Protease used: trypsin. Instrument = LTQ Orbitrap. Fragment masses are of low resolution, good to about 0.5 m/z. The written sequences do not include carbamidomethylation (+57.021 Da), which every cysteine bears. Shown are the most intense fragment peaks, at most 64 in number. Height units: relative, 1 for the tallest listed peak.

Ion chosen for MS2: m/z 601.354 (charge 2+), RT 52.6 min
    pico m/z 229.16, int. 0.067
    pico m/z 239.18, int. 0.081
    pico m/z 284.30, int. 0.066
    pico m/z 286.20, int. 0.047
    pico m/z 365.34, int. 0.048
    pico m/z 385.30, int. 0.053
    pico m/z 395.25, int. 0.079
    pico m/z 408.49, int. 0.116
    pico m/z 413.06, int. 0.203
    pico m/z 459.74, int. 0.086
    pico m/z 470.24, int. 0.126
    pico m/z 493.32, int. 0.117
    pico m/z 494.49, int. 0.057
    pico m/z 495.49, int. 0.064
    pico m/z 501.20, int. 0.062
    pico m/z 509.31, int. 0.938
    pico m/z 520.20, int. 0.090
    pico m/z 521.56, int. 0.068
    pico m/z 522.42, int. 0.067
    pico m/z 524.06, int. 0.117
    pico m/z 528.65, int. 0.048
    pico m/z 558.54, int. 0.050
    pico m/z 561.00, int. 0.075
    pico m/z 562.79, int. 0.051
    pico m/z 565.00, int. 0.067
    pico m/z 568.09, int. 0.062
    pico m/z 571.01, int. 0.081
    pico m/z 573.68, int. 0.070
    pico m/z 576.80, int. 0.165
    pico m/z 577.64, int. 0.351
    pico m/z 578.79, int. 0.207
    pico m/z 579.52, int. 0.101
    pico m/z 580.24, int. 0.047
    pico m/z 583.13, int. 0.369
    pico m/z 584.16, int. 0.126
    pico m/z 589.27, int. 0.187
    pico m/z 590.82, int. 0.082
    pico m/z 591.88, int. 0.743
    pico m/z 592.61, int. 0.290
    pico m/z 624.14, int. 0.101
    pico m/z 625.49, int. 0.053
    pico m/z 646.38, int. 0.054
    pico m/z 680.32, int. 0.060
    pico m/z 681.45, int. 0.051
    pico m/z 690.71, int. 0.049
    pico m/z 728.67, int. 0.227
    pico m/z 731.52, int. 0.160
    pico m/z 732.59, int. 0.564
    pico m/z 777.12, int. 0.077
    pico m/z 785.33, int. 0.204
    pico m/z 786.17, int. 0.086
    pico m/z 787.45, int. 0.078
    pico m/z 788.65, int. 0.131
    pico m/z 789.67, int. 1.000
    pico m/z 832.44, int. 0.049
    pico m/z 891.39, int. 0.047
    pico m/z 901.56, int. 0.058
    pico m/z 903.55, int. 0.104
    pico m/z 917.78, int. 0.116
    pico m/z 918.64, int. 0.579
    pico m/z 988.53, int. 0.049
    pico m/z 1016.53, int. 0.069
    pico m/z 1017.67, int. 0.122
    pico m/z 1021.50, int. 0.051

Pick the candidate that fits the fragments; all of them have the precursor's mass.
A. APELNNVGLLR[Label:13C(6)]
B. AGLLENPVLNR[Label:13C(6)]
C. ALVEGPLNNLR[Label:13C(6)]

Candidate C. Matched b and y ions: 1 for A, 2 for B and 14 for C.

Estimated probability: 99%
Fragment matches: y7+ at 789.67 | y9++ at 509.31 | prec-H2O++ at 591.88 | y8+ at 918.64 | y6+ at 732.59 | b5+ at 470.24 | y9+ at 1017.67 | y3+ at 408.49 | b3+ at 284.30 | b7+ at 680.32 | y8-NH3+ at 901.56 | a4+ at 385.30 | b10+ at 1021.50